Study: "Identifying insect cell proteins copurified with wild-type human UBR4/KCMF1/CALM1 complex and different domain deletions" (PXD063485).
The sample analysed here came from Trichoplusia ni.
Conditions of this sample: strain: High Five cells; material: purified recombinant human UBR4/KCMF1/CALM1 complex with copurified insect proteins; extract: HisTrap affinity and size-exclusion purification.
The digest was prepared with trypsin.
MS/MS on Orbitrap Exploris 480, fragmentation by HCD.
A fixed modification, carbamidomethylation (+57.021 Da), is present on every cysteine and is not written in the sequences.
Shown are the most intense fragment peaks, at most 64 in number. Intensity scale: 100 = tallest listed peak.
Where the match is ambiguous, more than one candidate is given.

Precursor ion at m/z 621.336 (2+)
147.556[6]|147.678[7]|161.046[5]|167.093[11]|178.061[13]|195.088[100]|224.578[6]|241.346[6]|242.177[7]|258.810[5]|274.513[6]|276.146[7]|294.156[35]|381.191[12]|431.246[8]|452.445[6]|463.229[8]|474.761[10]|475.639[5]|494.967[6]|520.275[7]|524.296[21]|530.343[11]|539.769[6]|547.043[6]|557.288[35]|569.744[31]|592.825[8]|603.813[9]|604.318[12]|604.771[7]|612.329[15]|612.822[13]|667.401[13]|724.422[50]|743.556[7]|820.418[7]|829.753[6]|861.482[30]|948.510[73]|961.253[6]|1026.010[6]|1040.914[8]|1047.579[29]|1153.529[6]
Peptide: GHVSHGHGRIGK
Confidence: 99%
Modified residues: none | Cleavages seen: 8 of 11 | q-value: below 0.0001 | Order not fixed by the main ion series: G8-R9, I10-K12
Peak labels: 167.09 [a2], 195.09 [b2], 276.15 [b3-18], 294.16 [b3], 381.19 [b4], 431.25 [y8^2+], 463.23 [b9^2+], 474.76 [y9^2+], 524.30 [y10^2+], 530.34 [y5], 539.77 [b11-17^2+], 592.83 [y11^2+], 612.33 [precursor-18^2+], 612.82 [precursor-17^2+], 667.40 [y6], 724.42 [y7], 861.48 [y8], 948.51 [y9], 1047.58 [y10]